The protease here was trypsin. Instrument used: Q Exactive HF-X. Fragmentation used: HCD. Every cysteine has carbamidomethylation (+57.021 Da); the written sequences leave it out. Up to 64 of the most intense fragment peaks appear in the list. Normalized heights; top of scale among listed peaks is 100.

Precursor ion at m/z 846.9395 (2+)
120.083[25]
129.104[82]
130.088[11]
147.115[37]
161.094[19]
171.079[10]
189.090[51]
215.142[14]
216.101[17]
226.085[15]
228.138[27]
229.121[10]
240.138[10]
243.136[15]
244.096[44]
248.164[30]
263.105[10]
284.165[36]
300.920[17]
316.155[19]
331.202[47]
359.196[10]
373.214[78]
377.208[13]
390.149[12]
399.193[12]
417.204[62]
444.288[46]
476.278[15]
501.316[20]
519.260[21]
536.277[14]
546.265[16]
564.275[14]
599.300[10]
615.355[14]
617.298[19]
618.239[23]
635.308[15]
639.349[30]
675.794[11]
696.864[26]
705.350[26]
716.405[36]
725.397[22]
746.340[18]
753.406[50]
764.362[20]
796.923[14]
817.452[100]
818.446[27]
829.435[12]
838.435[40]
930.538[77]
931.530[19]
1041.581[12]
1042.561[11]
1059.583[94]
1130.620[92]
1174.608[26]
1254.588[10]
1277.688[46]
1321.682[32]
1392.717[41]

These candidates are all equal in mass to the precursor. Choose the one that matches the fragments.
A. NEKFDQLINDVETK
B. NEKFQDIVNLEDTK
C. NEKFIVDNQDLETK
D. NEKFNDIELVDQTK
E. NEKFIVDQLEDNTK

A fits best. The b and y ion matches total 11 for A, 7 for B, 8 for C, 7 for D and 7 for E.

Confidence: 0.99
Ion assignments: 120.083 immonium F, 129.104 y1-H2O, 130.088 y1-NH3, 147.115 y1, 216.101 a2, 226.085 b2-H2O, 244.096 b2, 248.164 y2, 359.196 y3-H2O, 377.208 y3, 476.278 y4, 519.260 b4, 705.350 y6, 725.397 y12++, 931.530 y8, 1041.581 y9-H2O, 1042.561 y9-NH3, 1059.583 y9, 1174.608 y10, 1321.682 y11